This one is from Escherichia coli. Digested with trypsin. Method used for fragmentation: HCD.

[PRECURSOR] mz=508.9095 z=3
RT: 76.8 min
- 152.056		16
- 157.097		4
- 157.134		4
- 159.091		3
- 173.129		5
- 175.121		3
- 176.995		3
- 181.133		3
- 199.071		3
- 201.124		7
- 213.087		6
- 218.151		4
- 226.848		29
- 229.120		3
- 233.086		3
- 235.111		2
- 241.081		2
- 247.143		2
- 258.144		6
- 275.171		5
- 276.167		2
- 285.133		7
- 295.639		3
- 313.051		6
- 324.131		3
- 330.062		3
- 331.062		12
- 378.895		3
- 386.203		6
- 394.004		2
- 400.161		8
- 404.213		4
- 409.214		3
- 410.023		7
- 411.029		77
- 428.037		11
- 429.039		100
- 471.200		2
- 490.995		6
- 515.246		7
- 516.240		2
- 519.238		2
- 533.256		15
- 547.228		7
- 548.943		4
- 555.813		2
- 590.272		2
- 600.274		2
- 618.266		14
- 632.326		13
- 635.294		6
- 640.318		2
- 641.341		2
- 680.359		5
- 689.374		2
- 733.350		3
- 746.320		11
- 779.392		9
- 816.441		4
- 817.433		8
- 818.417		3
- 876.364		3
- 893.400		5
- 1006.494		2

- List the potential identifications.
  FHDFAQFVEEQK
Confidence: 0.99

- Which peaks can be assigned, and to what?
  y4 (533.256); b5 (618.266); y5 (632.326); b6 (746.320); y6 (779.392); b3 (400.161); b4 (547.228); b2 (285.133); y4-H2O (515.246); y2-NH3 (258.144); y3-H2O (386.203); y2 (275.171); b7 (893.400); y3 (404.213); b7-NH3 (876.364); a5 (590.272); a4 (519.238); internal HDFA (471.200)